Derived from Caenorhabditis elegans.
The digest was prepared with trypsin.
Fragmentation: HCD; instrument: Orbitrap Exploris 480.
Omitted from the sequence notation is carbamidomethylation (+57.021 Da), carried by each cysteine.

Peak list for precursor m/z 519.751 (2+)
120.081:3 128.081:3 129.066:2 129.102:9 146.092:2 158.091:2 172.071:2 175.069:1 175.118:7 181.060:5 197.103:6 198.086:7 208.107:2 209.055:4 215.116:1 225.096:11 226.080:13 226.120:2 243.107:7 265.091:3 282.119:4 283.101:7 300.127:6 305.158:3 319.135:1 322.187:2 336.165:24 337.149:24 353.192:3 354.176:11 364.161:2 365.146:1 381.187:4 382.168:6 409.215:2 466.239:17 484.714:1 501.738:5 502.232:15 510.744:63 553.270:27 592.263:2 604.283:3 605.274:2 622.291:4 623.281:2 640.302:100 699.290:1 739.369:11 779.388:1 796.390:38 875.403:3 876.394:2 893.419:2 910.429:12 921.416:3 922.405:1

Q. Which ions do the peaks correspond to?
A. 175.118 (y1 +R) | 322.187 (y2 +F) | 409.215 (y3 +S) | 466.239 (y4 +G) | 553.270 (y5 +S) | 640.302 (y6 +S) | 739.369 (y7 +V) | 796.390 (y8 +G) | 910.429 (y9 +N) | 243.107 (b2 +QN) | 300.127 (b3 +G) | 158.091 (y1-NH3) | 305.158 (y2-NH3) | 622.291 (y6-H2O) | 225.096 (b2-H2O) | 226.080 (b2-NH3) | 282.119 (b3-H2O) | 283.101 (b3-NH3) | 381.187 (b4-H2O) | 382.168 (b4-NH3) | 510.744 (precursor-H2O²⁺) | 172.071 (NG internal) | 175.069 (SS internal) | 120.081 (F immonium)

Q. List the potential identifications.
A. QNGVSSGSFR
Confidence: 99%
Next best: none

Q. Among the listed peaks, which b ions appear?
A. b2 and b3.